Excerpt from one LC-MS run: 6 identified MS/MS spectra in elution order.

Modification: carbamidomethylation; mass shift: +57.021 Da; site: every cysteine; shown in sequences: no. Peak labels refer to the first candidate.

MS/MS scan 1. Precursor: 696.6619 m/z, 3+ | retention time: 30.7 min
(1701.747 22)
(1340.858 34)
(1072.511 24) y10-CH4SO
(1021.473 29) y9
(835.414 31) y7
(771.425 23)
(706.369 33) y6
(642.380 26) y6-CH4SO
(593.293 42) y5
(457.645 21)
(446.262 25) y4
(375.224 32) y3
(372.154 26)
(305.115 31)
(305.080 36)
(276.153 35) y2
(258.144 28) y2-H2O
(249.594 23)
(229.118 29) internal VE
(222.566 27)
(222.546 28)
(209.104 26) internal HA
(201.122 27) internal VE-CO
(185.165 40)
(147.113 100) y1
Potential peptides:
* LGPFQHANSDGEEIM[+15.9949]AVEK (confidence 0.90)

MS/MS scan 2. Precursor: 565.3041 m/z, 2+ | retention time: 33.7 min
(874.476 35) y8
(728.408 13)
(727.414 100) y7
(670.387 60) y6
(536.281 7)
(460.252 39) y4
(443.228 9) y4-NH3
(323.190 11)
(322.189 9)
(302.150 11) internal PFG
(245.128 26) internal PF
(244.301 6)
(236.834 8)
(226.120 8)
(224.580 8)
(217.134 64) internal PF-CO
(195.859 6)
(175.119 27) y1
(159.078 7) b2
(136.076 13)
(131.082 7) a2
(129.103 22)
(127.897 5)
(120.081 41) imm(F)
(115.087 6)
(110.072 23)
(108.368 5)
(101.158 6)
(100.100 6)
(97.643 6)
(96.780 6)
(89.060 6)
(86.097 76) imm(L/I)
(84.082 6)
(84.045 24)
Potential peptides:
* ASPFGPLPSTR (confidence 0.99)

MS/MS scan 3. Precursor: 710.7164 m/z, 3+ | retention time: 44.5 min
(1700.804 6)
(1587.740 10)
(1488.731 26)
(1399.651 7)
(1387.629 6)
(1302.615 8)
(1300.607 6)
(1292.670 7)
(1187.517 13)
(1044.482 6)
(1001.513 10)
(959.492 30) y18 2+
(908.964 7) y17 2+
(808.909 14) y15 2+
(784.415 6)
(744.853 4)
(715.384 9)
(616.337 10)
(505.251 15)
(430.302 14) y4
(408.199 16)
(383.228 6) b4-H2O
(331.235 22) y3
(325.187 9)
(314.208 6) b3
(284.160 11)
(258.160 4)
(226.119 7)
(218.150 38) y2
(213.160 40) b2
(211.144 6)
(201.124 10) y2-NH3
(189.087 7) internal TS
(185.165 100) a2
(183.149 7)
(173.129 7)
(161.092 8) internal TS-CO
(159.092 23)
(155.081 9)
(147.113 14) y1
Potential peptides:
* LVTSLASRPESDSLEDVIAK (confidence 0.90)

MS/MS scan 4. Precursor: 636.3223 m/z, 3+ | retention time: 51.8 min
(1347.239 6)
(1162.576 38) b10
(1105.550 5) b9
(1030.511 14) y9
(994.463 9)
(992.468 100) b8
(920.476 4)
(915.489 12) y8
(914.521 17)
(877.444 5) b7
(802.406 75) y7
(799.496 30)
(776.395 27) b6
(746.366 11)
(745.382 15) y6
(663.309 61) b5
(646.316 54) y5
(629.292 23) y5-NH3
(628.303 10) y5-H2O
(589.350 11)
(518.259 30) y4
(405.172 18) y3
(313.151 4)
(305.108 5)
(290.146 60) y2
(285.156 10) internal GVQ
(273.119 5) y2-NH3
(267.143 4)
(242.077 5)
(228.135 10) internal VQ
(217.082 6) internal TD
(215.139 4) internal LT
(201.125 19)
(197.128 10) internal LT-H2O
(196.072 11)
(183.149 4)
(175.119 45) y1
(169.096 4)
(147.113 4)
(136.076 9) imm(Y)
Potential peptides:
* IRDYDLTDLGVQLDDR (confidence 0.99)

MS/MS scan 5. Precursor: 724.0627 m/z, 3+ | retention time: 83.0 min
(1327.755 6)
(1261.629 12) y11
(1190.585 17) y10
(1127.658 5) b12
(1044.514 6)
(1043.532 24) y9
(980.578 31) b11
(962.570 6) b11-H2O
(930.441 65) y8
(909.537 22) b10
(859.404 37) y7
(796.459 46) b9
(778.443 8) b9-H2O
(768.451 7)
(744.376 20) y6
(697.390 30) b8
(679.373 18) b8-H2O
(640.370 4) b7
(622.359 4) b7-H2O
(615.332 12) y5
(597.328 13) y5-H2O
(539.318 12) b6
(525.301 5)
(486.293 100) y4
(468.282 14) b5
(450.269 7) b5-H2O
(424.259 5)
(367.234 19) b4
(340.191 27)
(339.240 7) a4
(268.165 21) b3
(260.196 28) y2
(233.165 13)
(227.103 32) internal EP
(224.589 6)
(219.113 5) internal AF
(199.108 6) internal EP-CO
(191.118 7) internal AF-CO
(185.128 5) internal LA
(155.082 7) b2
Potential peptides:
* PGLVTATGVLAFLADEEPELK (confidence 0.99)

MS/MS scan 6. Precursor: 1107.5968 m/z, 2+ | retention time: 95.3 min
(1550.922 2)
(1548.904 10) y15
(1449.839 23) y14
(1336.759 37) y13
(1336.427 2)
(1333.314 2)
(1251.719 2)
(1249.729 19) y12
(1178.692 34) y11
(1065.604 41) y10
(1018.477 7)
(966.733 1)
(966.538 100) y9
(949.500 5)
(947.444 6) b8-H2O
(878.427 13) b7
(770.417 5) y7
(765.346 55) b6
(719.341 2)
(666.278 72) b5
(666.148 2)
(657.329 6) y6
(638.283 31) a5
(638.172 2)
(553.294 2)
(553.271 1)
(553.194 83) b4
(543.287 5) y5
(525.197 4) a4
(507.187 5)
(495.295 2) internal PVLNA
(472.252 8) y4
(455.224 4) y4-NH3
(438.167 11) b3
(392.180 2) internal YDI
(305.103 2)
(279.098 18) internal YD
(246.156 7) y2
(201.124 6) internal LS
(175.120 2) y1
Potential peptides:
* [-17.0265]-QYYDIVLSAIVPVLNAPEAR (confidence 0.99)

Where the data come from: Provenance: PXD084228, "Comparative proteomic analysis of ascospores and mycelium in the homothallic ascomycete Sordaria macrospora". Sample species: Sordaria macrospora. The sample: genotype: wild type; medium: SWG medium. The protease here was trypsin. Precursors were fragmented using HCD; instrument: Q Exactive HF.